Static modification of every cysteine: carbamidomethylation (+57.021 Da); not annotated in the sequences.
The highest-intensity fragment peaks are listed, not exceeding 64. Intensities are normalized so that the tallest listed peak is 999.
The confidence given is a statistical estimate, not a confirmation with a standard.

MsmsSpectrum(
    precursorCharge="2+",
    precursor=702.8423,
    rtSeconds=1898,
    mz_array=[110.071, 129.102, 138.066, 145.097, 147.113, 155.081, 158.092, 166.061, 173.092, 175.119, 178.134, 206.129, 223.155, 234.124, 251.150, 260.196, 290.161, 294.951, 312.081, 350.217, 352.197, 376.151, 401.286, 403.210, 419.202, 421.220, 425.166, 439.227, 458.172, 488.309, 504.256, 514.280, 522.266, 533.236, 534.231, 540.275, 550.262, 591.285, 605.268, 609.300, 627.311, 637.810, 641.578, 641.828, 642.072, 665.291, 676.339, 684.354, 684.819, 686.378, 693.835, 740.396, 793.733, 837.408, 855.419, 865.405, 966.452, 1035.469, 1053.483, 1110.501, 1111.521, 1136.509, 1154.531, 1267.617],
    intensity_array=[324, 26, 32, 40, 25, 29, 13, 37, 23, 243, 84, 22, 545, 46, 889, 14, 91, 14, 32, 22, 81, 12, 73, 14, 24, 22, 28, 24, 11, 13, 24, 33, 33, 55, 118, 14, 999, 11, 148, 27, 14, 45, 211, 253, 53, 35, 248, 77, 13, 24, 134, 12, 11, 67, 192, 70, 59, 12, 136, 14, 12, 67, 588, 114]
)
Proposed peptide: HLTSTSLDPYDR (99%)
Modifications: none
Error: +1.4 ppm
Share of listed intensity explained: 70%
Taxon: Homo sapiens
Precursor neutral mass: 1403.670 Da
Residues the ladder does not order: P9-D11
Fragment assignments: y1 175.119; y4 550.262; y5 665.291; y7 865.405; y8 966.452; y9 1053.483; y10 1154.531; y11 1267.617; b2 251.150; b3 352.197; b4 439.227; b5 540.275; b6 627.311; b7 740.396; b8 855.419; y1-NH3 158.092; y4-NH3 533.236; y9-H2O 1035.469; b4-H2O 421.220; b5-H2O 522.266; b6-H2O 609.300; b8-H2O 837.408; a2 223.155; parent-H2O²⁺ 693.835; int DPY 376.151; Imm-H 110.071

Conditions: Source organism: Homo sapiens. How were the ions fragmented? By HCD.